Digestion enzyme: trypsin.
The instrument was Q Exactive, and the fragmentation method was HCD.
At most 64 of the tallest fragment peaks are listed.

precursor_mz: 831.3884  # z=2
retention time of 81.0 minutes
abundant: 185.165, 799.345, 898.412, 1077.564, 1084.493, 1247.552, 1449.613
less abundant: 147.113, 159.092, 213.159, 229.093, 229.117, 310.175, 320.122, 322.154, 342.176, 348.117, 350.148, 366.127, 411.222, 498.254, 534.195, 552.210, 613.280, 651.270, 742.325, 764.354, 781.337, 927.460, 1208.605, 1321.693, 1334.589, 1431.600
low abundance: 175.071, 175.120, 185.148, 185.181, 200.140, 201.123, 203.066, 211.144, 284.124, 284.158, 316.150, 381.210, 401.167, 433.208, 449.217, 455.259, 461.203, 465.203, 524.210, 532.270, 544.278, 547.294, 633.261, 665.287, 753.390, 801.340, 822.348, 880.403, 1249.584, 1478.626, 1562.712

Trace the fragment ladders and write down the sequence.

From precursor m/z 831.3884 and charge 2+, the neutral mass comes to 1660.762 Da.

y series, C-terminal residue first, counted from water plus a proton (19.018):
y1 147.113: +128.095 = K
y2 310.175: +163.062 = Y
y3 411.222: +101.047 = T
y4 498.254: +87.032 = S
y5 613.280: +115.026 = D
y6 742.325: +129.045 = E
y7 799.345: +57.020 = G
y8 898.412: +99.067 = V
y9 1084.493: +186.081 = W
y10 1247.552: +163.059 = Y
y11 1334.589: +87.037 = S
y12 1449.613: +115.024 = a mass that would fit D
How far from the last y ion to MH+? 212.16 = maybe L/I + V; order not shown

Beginning at a proton (1.007), read the b ions from the N-terminus:
b2 213.159: +212.152 = maybe L/I + V; order not shown
b? 764.354: +551.195 = a gap that this step does not resolve

What the steps support is {212.152}{115.024}SYWVGEDSTYK; they leave the rest open.

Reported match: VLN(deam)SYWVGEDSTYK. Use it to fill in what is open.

- VL: calculated 212.152, observed 212.152
- N(deam): calculated 115.027, observed 115.024
The whole peptide comes to 1660.762 Da, against 1660.762 measured.

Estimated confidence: secure
Fragment matches: 147.11 y(1), 159.09 W immonium, 175.07 N(deam)S-28 internal, 185.17 a(2), 201.12 LN(deam)-28 internal, 203.07 N(deam)S internal, 213.16 b(2), 229.12 LN(deam) internal, 310.18 y(2), 316.15 LN(deam)S internal, 322.15 YW-28 internal, 348.12 N(deam)SY-18 internal, 350.15 YW internal, 366.13 N(deam)SY internal, 401.17 VGED internal, 411.22 y(3), 449.22 YWV internal, 498.25 y(4), 552.21 N(deam)SYW internal, 613.28 y(5), 742.33 y(6), 764.35 b(6), 781.34 y(7)-18, 799.35 y(7), 880.40 y(8)-18, 898.41 y(8), 1084.49 y(9), 1247.55 y(10), 1334.59 y(11), 1431.60 y(12)-18, 1449.61 y(12)